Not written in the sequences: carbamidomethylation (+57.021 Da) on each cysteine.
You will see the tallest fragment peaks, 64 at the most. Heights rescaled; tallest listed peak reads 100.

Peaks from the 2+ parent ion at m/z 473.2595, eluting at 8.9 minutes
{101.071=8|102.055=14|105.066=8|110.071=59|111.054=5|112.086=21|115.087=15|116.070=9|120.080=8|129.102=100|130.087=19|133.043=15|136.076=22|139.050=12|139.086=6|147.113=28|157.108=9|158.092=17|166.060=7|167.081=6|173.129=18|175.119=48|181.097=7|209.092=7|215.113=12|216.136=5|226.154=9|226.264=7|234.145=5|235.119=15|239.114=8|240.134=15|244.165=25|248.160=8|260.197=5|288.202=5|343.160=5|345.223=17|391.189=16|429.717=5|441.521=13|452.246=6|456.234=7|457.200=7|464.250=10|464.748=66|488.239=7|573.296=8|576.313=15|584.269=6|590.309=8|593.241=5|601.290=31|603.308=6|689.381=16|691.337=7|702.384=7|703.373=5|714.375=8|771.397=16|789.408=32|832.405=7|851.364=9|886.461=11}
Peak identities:
- y1 +R, 175.119
- y3 +LG, 345.223
- y5 +EE, 603.308
- y7 +SV, 789.408
- b5, 601.290
- b6 +L, 714.375
- b7 +G, 771.397
- y1-H2O, 157.108
- y1-NH3, 158.092
- y2-NH3, 215.113
- b5-NH3, 584.269
- a5, 573.296
- p-H2O++, 464.250
- p-NH3++, 464.748
- Imm-E, 102.055
- Imm-R-NH3, 112.086
Candidate: RSVEELGR
Probability: 99%
Other candidates: none
PTMs: none
Molecular formula: C38H68N14O14
Theoretical neutral mass: 944.5039 Da
Stretches of unproven order: S2-V3

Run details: Protein cleavage by trypsin. Which instrument? Orbitrap Exploris 480.